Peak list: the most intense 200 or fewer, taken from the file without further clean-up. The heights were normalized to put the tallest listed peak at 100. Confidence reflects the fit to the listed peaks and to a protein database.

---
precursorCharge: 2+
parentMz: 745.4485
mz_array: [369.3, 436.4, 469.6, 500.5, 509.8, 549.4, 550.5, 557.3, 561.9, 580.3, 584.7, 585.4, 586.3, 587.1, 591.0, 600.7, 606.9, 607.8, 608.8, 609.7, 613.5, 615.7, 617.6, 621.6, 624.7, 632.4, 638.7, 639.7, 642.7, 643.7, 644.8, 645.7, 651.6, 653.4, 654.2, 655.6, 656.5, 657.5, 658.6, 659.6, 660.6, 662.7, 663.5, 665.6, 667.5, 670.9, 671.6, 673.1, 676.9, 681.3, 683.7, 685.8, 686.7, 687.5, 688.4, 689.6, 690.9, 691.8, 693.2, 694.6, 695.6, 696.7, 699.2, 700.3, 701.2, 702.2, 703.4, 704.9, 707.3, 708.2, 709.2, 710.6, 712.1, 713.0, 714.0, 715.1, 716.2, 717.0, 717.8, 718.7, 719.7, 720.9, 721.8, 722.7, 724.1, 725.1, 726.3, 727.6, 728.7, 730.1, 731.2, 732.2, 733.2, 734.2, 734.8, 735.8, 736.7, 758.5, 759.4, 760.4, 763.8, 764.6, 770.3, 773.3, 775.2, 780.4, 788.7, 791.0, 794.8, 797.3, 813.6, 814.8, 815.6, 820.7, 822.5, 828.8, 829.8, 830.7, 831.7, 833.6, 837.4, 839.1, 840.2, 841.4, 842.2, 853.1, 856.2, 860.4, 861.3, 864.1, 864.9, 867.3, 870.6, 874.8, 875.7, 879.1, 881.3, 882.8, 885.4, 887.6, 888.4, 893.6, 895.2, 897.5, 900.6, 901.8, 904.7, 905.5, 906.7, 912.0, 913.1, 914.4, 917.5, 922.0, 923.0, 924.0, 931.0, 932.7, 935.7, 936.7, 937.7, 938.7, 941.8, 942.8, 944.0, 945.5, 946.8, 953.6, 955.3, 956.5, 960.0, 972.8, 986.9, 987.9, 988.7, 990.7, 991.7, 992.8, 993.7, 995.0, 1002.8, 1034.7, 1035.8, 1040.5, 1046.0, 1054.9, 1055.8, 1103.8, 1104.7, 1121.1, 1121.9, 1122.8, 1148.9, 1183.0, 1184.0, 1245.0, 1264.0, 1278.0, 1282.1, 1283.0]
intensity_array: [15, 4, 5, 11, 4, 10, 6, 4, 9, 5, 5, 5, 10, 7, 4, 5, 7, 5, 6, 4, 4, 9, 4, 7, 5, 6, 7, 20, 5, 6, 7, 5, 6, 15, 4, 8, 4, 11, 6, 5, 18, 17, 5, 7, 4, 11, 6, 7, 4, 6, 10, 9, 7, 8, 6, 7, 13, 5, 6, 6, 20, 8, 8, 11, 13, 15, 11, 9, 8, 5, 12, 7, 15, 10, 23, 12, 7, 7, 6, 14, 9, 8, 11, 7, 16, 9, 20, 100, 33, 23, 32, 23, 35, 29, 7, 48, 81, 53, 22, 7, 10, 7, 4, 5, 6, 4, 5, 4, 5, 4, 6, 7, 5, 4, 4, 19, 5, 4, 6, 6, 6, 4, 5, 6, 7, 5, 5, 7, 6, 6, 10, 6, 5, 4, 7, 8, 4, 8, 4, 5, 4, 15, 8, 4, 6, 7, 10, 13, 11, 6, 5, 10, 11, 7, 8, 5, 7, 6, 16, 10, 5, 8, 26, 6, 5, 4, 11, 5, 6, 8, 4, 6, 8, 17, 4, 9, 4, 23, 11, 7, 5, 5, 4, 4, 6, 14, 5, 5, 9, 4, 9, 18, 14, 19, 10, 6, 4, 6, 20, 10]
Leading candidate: HAVQLLTPASIIAR - very high
Chemical formula: C67H116N20O18; Calculated monoisotopic mass: 1488.8776 Da; Error: +3.2 ppm; Intensity explained: 20%; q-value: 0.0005; Taxon: Selaginella moellendorffii
Assigned peaks:
* 727.6 = y7
* 736.7 = p-H2O²⁺
* 728.7 = y7 M+1
* 941.8 = y9
* 1282.1 = y12
* 828.8 = y8
* 1183.0 = y11
* 662.7 = b6
* 1054.9 = y10
* 763.8 = b7
* 1283.0 = y12 M+1
* 549.4 = b5
* 1184.0 = y11 M+1
* 942.8 = y9 M+1
* 1245.0 = b12
* 1055.8 = y10 M+1
* 829.8 = y8 M+1
* 436.4 = b4

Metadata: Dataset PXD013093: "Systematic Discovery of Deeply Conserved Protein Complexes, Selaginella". The specimen is from Selaginella moellendorffii. Sample conditions: run type: fraction series; material: green tissue; extract: native protein extract, size exclusion chromatography; fraction: SEC fraction 04. The proteins had been digested by trypsin. The instrument in this experiment was Orbitrap Fusion Lumos. Fragments were measured at unit resolution, so match them within 0.5 m/z.